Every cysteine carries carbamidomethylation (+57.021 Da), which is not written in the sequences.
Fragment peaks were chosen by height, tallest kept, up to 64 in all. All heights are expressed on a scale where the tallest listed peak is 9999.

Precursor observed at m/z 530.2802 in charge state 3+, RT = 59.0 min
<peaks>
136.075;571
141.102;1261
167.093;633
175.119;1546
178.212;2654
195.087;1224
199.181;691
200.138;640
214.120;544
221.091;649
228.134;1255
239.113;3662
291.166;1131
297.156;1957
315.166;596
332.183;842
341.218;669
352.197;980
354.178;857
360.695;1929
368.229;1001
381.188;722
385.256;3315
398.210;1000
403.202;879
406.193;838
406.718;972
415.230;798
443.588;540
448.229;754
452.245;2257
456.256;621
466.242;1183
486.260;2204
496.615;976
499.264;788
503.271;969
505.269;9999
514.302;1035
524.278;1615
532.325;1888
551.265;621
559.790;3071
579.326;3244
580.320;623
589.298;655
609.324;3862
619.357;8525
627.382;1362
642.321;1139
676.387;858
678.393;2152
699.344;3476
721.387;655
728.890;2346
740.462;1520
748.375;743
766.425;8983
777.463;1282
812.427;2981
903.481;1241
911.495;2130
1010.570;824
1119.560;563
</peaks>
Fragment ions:
| m/z | ion |
|---|---|
| 175.119 | y1 |
| 385.256 | y3 |
| 532.325 | y4 |
| 619.357 | y5 |
| 766.425 | y6 |
| 903.481 | y7 |
| 452.245 | y7++ |
| 559.790 | y9++ |
| 609.324 | y10++ |
| 368.229 | y3-NH3 |
| 721.387 | y11-H2O++ |
| 354.178 | b2-H2O |
| 403.202 | b6-H2O++ |
| 699.344 | b11-NH3++ |
| 524.278 | precursor-H2O+++ |
| 297.156 | internal VNT-H2O |
| 315.166 | internal VNT |
| 456.256 | internal K(gg)VN |
Assignment: EK(gg)VNTHFSFPLR
Reliability: 99%
Chemical formula: C72H109N21O20; Monoisotopic mass: 1587.8158 Da; Error: +1.9 ppm; Bonds covered: 8 of 11; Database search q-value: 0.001; Protein's organism: Homo sapiens; Precursor neutral mass: 1587.819 Da; Order not shown by the fragments: E1-K2, N4-T5, P10-L11

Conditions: The biological material was derived from Homo sapiens. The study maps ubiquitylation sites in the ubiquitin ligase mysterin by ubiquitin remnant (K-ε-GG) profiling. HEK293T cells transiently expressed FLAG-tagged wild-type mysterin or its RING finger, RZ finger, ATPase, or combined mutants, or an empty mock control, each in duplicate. Conditions of this sample: strain: HEK293T; material: cells; genotype: mysterin RING finger and RZ finger mutant (H4014N/H4509A) overexpression; extract: K-ε-GG ubiquitin remnant peptide enrichment. Digestion of the proteins employed trypsin. MS/MS on Orbitrap Fusion Lumos, fragmentation by HCD.